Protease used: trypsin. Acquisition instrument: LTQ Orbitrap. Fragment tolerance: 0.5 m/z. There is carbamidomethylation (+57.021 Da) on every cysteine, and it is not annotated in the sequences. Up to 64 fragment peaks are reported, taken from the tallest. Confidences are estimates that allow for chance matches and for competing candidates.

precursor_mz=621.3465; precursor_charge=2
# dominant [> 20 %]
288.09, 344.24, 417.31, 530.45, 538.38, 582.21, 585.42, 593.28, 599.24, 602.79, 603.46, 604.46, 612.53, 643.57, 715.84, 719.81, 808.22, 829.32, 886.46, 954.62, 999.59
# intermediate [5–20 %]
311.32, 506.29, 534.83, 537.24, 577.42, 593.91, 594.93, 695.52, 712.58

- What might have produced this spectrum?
  GNALNELLELR
P(correct): 0.99

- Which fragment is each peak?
  288.09 -> y2, 417.31 -> y3, 530.45 -> y4, 643.57 -> y5, 886.46 -> y7, 999.59 -> y8, 593.28 -> y10++, 599.24 -> b6, 712.58 -> b7, 954.62 -> b9, 612.53 -> parent-H2O++

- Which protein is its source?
  Os02g0591800 protein (Os02g0591800, Q69L77), residues 109 to 119 (not unique: other genes encoding it, 1).

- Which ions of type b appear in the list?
  b6, b7 and b9.

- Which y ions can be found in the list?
  y2, y3, y4, y5, y7, y8 and y10.